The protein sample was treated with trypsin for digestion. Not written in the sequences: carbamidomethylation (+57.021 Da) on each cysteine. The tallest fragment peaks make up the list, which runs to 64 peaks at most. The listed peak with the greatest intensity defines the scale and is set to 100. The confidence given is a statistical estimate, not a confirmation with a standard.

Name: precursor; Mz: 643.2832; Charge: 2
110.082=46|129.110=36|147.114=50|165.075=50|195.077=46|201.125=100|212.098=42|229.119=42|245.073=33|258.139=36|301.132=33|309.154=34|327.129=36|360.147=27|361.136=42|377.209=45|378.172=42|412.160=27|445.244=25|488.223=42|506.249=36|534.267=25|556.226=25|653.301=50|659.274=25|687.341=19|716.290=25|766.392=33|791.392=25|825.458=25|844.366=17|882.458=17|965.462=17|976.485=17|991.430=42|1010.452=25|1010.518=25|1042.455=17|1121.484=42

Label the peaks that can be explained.
147.11 = y1+ +K, 377.21 = y3+ +TE, 506.25 = y4+ +E, 653.30 = y5+ +F, 766.39 = y6+ +L, 1010.45 = y8+ +DE, 1121.48 = y9-NH3+, 327.13 = b3-CH4SO+

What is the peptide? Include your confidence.
M(ox)QDELFETEK
Reliability: confident, 99%
Alternative assignments: nothing close

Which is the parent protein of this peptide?
Exodeoxyribonuclease 7 small subunit (xseB, O26016, Helicobacter pylori), residues 1 to 10.

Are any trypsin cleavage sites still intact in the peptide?
None present.

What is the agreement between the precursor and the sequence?
The calculated m/z equals 643.2845; accordingly, the error equals -2.0 ppm.

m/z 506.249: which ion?
It is y4+ at m/z 506.249: the last 4 residues (ETEK), charge 1+.